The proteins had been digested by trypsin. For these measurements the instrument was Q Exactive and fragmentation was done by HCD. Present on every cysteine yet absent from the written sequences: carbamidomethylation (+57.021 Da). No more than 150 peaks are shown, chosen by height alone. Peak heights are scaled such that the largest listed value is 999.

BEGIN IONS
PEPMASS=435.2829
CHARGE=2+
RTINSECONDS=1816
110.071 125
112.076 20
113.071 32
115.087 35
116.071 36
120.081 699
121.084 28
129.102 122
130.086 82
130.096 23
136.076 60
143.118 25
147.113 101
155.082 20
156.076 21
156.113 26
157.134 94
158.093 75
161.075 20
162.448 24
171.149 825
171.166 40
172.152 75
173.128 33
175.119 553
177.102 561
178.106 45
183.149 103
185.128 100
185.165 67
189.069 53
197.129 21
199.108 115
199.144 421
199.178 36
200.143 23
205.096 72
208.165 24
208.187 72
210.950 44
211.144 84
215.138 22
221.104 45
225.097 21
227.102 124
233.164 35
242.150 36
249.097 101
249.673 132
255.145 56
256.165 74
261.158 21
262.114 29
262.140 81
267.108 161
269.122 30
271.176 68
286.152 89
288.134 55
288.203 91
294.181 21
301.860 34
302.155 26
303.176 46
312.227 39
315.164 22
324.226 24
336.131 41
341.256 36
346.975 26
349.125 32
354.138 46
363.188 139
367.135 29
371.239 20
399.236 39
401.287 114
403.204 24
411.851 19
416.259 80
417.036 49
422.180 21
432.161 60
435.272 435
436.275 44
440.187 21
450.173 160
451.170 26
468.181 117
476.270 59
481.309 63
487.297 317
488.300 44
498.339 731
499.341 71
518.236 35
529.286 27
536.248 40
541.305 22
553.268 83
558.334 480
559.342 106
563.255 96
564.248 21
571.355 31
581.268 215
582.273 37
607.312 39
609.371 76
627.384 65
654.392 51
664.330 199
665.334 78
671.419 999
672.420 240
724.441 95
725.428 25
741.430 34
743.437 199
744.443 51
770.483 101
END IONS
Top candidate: VVLAALQR
Certainty: 0.50
Competing matches: VVLAAIQR [0.50]
I/L variants: identical fragment masses.
Neutral mass: 868.551 Da
Peak assignments under the best match: 158.093 y1-17; 171.149 a2; 172.152 a2+i; 175.119 y1; 199.144 b2; 256.165 int LAA; 286.152 y2-17; 303.176 y2; 312.227 b3; 399.236 y3-17; 416.259 y3; 487.297 y4; 488.300 y4+i; 541.305 y5-17; 558.334 y5; 559.342 y5+i; 654.392 y6-17; 671.419 y6; 672.420 y6+i; 770.483 y7